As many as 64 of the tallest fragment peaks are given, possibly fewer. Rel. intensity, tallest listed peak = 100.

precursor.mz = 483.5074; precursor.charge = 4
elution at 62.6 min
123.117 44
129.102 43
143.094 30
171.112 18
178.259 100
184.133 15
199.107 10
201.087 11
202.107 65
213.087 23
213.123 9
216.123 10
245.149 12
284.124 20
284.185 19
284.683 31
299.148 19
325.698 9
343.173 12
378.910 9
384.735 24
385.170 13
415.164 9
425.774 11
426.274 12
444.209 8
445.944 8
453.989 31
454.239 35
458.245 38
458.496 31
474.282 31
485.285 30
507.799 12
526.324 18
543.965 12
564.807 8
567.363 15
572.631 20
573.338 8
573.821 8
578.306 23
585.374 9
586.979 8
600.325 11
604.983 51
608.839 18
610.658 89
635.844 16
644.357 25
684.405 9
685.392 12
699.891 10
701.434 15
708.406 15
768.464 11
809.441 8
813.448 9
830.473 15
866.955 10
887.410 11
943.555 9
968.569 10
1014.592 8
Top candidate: TPDAMKAAMALEKKLNQA
Confidence: 0.99
Also possible: none found
Modified residues: none; Elemental formula: C82H143N23O26S2; Theoretical neutral mass: 1930.0016 Da; Cleavages seen: 12 of 17; From protein: Ferritin light chain (FTL, P02792); Position in protein: 93-110; Order taken from the database: A8-M9, K14-A18
Labelled peaks: 171.11: a2, 199.11: b2, 201.09: y2-17, 284.12: PDA internal, 385.17: b4, 415.16: PDAM internal, 458.25: y17(4+), 458.50: y17(4+) 13C, 507.80: y9(2+), 564.81: y10-17(2+), 573.34: y5, 578.31: y16(3+), 600.33: y11-17(2+), 608.84: y11(2+), 610.66: y17(3+), 635.84: y12-17(2+), 644.36: y12(2+), 684.41: y6-17, 699.89: y13-17(2+), 701.43: y6, 708.41: y13(2+), 809.44: y15(2+), 813.45: y7-17, 830.47: y7, 866.96: y16(2+), 943.56: y8, 1014.59: y9

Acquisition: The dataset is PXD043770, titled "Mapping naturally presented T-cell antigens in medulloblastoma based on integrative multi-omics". The sample comes from Homo sapiens. Sample conditions: material: brain tumor tissue; clinical group: medulloblastoma; extract: HLA class II immunoprecipitation (Tü39 and L243). The spectra come from peptides that were not subjected to protease digestion. Precursors were fragmented using HCD; instrument: Orbitrap Fusion Lumos.